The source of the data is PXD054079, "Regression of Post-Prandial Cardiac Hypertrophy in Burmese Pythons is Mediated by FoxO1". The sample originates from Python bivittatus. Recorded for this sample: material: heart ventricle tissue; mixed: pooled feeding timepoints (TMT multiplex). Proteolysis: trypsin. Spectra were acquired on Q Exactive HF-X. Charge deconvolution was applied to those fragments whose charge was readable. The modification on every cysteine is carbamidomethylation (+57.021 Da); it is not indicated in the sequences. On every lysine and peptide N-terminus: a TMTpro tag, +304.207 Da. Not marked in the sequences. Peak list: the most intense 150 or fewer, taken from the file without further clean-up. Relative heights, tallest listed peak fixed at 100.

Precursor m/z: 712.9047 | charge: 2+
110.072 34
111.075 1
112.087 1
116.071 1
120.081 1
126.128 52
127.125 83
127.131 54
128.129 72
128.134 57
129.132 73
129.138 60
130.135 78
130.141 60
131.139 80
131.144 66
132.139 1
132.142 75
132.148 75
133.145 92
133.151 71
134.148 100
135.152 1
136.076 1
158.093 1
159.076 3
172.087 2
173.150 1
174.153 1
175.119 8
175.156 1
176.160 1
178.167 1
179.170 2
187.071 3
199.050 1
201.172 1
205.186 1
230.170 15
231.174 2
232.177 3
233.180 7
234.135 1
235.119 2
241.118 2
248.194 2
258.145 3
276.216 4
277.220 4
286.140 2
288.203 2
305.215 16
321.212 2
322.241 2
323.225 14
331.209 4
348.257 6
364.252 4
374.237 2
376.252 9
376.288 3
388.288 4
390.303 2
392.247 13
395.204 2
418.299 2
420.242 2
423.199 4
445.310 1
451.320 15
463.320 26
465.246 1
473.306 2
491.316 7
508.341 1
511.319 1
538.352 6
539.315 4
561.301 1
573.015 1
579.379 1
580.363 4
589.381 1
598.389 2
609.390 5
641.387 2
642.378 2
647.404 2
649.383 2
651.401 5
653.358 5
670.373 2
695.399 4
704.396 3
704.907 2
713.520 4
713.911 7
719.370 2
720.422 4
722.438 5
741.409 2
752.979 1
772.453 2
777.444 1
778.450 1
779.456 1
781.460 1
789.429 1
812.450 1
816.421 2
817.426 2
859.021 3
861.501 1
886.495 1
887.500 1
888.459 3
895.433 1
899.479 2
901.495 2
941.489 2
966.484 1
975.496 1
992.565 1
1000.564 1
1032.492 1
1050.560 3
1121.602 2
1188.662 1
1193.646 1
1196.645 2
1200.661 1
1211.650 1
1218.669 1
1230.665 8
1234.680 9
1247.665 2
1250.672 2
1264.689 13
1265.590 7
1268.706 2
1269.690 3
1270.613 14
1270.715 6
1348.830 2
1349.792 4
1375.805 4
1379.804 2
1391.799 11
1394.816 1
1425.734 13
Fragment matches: y1 +K (451.320), y2 +S (538.352), y3 +A (609.390), y4 +Y (772.453), y5 +N (886.495), b1 +A (376.252), b2 +Y (539.315), b3 +N (653.358), b4 +Y (816.421), a1 (348.257), a2 (511.319), parent-NH3²⁺ (704.396), imm. Y (136.076), cleaved tag (305.215), reporter (126.128), reporter (127.125), reporter (127.131), reporter (128.129), reporter (128.134), reporter (129.132), reporter (129.138), reporter (130.135), reporter (130.141), reporter (131.139), reporter (131.144), reporter (132.139), reporter (132.142), reporter (132.148), reporter (133.145), reporter (133.151), reporter (134.148), reporter (135.152), parent-NH3²⁺ M+1 (704.907)
Top hit: AYNYASK - 90%
Precursor error: -0.6 ppm | Explained intensity: 75% | Bonds covered: 6 of 6 | Protein: Gamma-tubulin complex component (TUBGCP2, A0A9F2WAP5) | Location: 496-502 | Species: Python bivittatus | Measured neutral mass: 1423.795 Da | Order not shown by the fragments: none